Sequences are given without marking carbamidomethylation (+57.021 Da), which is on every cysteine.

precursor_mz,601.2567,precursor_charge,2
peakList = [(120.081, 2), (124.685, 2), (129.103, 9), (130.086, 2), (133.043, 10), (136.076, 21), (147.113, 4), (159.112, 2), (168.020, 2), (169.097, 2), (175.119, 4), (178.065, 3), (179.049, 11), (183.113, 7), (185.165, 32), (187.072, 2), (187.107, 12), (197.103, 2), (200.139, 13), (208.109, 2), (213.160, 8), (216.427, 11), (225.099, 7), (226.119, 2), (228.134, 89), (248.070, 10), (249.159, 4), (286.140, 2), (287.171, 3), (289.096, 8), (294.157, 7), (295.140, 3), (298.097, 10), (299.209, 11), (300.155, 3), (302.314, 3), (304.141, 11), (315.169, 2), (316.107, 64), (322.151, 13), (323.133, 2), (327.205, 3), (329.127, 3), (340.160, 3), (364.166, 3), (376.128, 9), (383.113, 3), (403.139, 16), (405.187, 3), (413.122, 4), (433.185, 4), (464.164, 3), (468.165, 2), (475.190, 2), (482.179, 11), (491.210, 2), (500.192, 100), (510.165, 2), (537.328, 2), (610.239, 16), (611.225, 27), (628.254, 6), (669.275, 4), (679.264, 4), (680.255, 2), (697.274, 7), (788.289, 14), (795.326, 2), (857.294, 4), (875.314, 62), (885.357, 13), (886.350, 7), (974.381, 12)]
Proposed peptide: GGLVSCQPSHC
Certainty: 99%
Competing matches: none
Molecular formula: C47H76N16O17S2
Precursor mass error: -2.3 ppm
Explained intensity: 77%
Bond coverage: 8 of 10
Protein match: Mucin-2 (Fcgbpl1, E9PVG8)
Position in protein: 801-811
Taxon: Mus musculus
Order not shown by the fragments: G1-L3
Peak annotations: {"imm(C(cam))": 133.04, "int. VS-28": 159.11, "int. VS-18": 169.10, "y1": 179.05, "int. LV-28": 185.17, "int. VS": 187.11, "int. SH-28": 197.10, "a3": 200.14, "int. LV": 213.16, "int. SH": 225.10, "int. QP": 226.12, "b3": 228.13, "int. SC": 248.07, "int. CQ": 289.10, "y2-18": 298.10, "a4": 299.21, "int. PSH-18": 304.14, "y2": 316.11, "int. PSH": 322.15, "b4": 327.21, "int. SCQ": 376.13, "y3": 403.14, "y4-18": 482.18, "y4": 500.19, "y5-18": 610.24, "y5-17": 611.23, "y5": 628.25, "y6": 788.29, "y7-18": 857.29, "y7": 875.31, "y8": 974.38}

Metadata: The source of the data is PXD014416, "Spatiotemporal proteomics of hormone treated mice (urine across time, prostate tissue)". The sample material stems from Mus musculus. Conditions of this sample: material: prostate; treatment: untreated; time: 8 weeks. For digestion, trypsin was used. MS2 spectra: HCD, acquired on Q Exactive.